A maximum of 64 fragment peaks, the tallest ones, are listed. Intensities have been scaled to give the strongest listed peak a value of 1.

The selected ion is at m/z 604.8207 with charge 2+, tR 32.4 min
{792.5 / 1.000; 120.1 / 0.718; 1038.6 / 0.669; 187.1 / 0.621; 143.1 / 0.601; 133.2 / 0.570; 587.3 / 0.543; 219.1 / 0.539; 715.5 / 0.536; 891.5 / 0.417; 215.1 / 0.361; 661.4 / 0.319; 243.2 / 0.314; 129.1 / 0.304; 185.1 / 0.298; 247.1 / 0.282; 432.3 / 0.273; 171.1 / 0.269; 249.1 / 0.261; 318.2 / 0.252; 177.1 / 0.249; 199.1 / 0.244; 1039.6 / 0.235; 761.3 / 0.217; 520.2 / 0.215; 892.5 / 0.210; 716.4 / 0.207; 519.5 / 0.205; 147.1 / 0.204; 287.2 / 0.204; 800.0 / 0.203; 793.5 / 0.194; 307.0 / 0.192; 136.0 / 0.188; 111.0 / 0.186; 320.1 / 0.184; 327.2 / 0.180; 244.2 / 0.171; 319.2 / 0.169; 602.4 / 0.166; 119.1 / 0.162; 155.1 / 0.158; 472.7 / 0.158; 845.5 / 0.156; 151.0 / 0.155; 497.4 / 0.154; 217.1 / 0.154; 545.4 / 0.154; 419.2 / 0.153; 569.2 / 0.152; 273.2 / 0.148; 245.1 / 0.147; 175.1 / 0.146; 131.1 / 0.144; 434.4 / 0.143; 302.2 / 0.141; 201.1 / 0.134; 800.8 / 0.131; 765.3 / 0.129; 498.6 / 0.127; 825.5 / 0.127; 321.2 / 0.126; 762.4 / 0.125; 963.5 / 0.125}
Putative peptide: AVFVMNDATIK - secure, 99%
Modifications: none
Precursor mass error: -0.2 ppm
Bond coverage: 6 of 10
Protein: Phage major capsid protein, HK97 family (Ccel_2834, B8I828)
Residues: 284-294
Marked peaks:
{792.5 / 1.000 y7; 120.1 / 0.718 Imm-F; 1038.6 / 0.669 y9; 187.1 / 0.621 ?; 143.1 / 0.601 a2; 133.2 / 0.570 ?; 587.3 / 0.543 ?; 219.1 / 0.539 ?; 715.5 / 0.536 ?; 891.5 / 0.417 y8; 215.1 / 0.361 ?; 661.4 / 0.319 y6; 243.2 / 0.314 y2-NH3; 129.1 / 0.304 y1-H2O; 185.1 / 0.298 ?; 247.1 / 0.282 ?; 432.3 / 0.273 y4; 171.1 / 0.269 b2; 249.1 / 0.261 ?; 318.2 / 0.252 b3; 177.1 / 0.249 ?; 199.1 / 0.244 ?; 1039.6 / 0.235 y9 13C; 761.3 / 0.217 ?; 520.2 / 0.215 ?; 892.5 / 0.210 y8 13C; 716.4 / 0.207 ?; 519.5 / 0.205 ?; 147.1 / 0.204 y1; 287.2 / 0.204 ?; 800.0 / 0.203 ?; 793.5 / 0.194 y7 13C; 307.0 / 0.192 ?; 136.0 / 0.188 ?; 111.0 / 0.186 ?; 320.1 / 0.184 ?; 327.2 / 0.180 ?; 244.2 / 0.171 ?; 319.2 / 0.169 ?; 602.4 / 0.166 ?; 119.1 / 0.162 ?; 155.1 / 0.158 ?; 472.7 / 0.158 ?; 845.5 / 0.156 ?; 151.0 / 0.155 ?; 497.4 / 0.154 ?; 217.1 / 0.154 ?; 545.4 / 0.154 ?; 419.2 / 0.153 ?; 569.2 / 0.152 ?; 273.2 / 0.148 ?; 245.1 / 0.147 ?; 175.1 / 0.146 ?; 131.1 / 0.144 ?; 434.4 / 0.143 ?; 302.2 / 0.141 ?; 201.1 / 0.134 ?; 800.8 / 0.131 ?; 765.3 / 0.129 ?; 498.6 / 0.127 ?; 825.5 / 0.127 ?; 321.2 / 0.126 ?; 762.4 / 0.125 ?; 963.5 / 0.125 ?}

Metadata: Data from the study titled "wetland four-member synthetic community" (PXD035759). Experimental condition: organism: Ruminiclostridium cellulolyticum + Desulfovibrio vulgaris + Methanospirillum hungatei + Methanosaeta concilii; strain: H10 + Hildenborough + JF-1 + GP6; material: cells (quad-culture cell pellet); medium: modified VM medium with 10 g/L cellulose. Proteolysis was carried out with trypsin. Instrument: LTQ Orbitrap Elite, HCD. Fragment masses are of low resolution, good to about 0.5 m/z.